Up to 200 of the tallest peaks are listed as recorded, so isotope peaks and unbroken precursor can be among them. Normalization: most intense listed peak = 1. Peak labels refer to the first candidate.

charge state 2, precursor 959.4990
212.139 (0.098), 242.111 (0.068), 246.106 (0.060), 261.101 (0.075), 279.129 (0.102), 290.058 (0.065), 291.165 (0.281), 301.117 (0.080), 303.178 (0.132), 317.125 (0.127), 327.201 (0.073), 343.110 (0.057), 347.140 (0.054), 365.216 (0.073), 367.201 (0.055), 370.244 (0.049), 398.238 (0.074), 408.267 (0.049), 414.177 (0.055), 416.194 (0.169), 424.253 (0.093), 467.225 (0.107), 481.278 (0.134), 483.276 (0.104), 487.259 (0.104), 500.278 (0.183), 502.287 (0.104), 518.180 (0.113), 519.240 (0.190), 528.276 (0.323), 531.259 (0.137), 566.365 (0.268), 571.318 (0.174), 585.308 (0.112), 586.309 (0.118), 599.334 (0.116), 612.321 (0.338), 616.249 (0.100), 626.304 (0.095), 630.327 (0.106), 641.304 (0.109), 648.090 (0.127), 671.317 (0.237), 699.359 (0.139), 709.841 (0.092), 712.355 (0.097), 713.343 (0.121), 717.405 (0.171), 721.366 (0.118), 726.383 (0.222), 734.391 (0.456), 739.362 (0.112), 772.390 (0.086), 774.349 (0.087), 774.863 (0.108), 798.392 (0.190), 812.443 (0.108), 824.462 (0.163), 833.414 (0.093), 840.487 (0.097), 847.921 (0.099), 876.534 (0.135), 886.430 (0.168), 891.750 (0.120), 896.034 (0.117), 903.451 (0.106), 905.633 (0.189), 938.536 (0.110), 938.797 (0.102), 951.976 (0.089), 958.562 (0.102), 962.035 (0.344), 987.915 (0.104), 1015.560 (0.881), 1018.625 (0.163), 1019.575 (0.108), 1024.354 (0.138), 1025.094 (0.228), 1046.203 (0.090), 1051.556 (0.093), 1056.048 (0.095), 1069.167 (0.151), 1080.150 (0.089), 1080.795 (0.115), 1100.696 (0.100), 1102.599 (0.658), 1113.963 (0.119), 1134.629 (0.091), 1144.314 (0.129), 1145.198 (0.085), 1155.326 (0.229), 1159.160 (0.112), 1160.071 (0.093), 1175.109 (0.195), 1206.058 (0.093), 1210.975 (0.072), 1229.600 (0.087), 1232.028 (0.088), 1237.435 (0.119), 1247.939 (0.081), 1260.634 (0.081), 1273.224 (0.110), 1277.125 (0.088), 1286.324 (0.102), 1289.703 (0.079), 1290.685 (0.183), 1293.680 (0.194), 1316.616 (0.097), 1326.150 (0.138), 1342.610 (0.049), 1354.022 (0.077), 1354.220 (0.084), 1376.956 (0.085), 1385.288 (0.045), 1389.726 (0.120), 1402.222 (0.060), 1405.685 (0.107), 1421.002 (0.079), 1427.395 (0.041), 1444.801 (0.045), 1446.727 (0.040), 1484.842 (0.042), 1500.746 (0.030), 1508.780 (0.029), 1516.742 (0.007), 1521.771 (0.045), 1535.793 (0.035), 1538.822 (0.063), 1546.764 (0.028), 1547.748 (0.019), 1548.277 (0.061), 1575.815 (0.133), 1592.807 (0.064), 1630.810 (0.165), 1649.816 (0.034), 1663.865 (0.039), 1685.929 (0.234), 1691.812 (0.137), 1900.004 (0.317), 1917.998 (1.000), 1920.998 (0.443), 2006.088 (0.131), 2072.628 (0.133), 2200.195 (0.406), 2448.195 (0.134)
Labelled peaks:
291.165	y(3)
327.201	b(4)
370.244	a(5)
398.238	b(5)
612.321	b(7)-H2O
630.327	b(7)
734.391	y(7)
798.392	b(8)-H2O
903.451	b(9)
1015.560	y(10)
1102.599	y(11)
1389.726	y(13)
1630.810	y(16)-H2O
1917.998	precursor
Putative peptide: IGVGAMTWSPLAC[+57.0215]GIISGK (confidence 0.90)
Formula: C85H140N22O24S2; Explained intensity: 23%; Cleavages seen: 8 of 18; Protein: Voltage-gated potassium channel subunit beta-1 (KCNAB1, Q14722); Location: 288-306; Taxon: Homo sapiens

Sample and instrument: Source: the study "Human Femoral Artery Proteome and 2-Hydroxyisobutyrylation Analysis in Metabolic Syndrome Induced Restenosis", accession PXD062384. Origin (species): Homo sapiens. The digestion used trypsin. What were the spectra measured on? timsTOF Pro. Charge deconvolution was applied to those fragments whose charge was readable.